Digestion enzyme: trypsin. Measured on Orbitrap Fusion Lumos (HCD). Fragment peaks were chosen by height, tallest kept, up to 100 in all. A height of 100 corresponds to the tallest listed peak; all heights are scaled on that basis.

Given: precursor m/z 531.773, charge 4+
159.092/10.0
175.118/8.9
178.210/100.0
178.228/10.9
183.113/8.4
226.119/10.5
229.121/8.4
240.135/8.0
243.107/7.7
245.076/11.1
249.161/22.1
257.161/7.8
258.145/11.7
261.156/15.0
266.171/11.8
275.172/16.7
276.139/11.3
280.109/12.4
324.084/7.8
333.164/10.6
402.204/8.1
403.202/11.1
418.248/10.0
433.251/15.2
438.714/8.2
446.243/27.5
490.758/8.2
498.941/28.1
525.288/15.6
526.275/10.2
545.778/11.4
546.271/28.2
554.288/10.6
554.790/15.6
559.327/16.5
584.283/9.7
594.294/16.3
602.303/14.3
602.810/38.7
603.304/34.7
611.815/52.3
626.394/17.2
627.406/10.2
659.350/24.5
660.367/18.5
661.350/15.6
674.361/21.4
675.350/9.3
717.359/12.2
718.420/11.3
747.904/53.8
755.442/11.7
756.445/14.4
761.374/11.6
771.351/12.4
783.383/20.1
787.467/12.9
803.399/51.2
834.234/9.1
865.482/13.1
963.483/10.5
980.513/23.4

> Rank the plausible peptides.
- M(ox)KGLIDEVNQDFTSRINK	confident, 99%

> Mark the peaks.
* 261.156 = y2
* 718.420 = y6
* 865.482 = y7
* 433.251 = y7²⁺
* 980.513 = y8
* 490.758 = y8²⁺
* 554.790 = y9²⁺
* 611.815 = y10²⁺
* 661.350 = y11²⁺
* 783.383 = y13²⁺
* 276.139 = b2
* 333.164 = b3
* 446.243 = b4
* 559.327 = b5
* 674.361 = b6
* 803.399 = b7
* 402.204 = b7²⁺
* 584.283 = b15³⁺
* 257.161 = y4-NH3²⁺
* 963.483 = y8-NH3
* 545.778 = y9-H2O²⁺
* 546.271 = y9-NH3²⁺
* 602.810 = y10-H2O²⁺
* 603.304 = y10-NH3²⁺
* 717.359 = y12-NH3²⁺
* 418.248 = a4
* 229.121 = ID internal
* 243.107 = NQ internal
* 245.076 = DE internal

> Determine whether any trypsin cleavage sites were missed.
The sequence shows 2: after K2 and R15.

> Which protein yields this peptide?
Fibrinogen alpha chain (EGK_16176, G7MS63), residues 28 to 45; it is shared, with other genes numbering 1.

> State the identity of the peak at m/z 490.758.
The signal at m/z 490.758 corresponds to y8²⁺, namely the last 8 residues (DFTSRINK), charge 2+.

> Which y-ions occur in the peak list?
y2, y6, y7, y8, y9, y10, y11 and y13.